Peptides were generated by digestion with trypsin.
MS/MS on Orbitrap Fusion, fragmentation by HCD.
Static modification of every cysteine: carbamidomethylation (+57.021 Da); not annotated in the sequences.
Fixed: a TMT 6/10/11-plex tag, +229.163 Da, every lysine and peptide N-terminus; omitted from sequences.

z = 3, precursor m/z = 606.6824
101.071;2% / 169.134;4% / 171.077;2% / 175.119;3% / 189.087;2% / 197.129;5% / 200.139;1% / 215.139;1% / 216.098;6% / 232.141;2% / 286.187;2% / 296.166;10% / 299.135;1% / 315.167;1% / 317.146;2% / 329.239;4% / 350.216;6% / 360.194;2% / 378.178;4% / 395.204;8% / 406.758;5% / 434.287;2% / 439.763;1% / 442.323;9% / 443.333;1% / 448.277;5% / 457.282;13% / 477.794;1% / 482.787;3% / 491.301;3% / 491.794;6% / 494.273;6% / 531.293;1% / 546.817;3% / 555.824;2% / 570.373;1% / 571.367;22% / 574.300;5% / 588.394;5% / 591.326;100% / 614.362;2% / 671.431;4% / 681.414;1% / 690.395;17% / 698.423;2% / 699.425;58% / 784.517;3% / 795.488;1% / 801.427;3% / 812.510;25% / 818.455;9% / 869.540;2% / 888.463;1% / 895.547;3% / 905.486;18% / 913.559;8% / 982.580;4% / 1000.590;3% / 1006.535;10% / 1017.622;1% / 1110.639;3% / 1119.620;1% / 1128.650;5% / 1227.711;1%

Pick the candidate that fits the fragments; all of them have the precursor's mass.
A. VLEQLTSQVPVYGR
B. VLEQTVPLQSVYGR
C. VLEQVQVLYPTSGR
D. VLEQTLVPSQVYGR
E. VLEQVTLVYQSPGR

Which one? A, VLEQLTSQVPVYGR. Compare the matched b and y ions: 20 for A, 9 for B, 7 for C, 11 for D and 7 for E.

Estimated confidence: high
Assignments: 175.119 -> y1; 232.141 -> y2; 395.204 -> y3; 494.273 -> y4; 591.326 -> y5; 296.166 -> y5^2+; 690.395 -> y6; 818.455 -> y7; 905.486 -> y8; 1006.535 -> y9; 1119.620 -> y10; 329.239 -> b1; 442.323 -> b2; 571.367 -> b3; 699.425 -> b4; 812.510 -> b5; 913.559 -> b6; 1000.590 -> b7; 1128.650 -> b8; 1227.711 -> b9; 378.178 -> y3-NH3; 574.300 -> y5-NH3; 801.427 -> y7-NH3; 888.463 -> y8-NH3; 681.414 -> b4-H2O; 795.488 -> b5-NH3; 895.547 -> b6-H2O; 982.580 -> b7-H2O; 1110.639 -> b8-H2O; 671.431 -> a4; 784.517 -> a5; 169.134 -> internal VP-CO; 171.077 -> internal TS-H2O; 189.087 -> internal TS; 197.129 -> internal VP; 215.139 -> internal LT; 216.098 -> internal SQ; 299.135 -> internal TSQ-H2O; 315.167 -> internal SQV; 317.146 -> internal TSQ; 360.194 -> internal PVY; 101.071 -> imm(Q)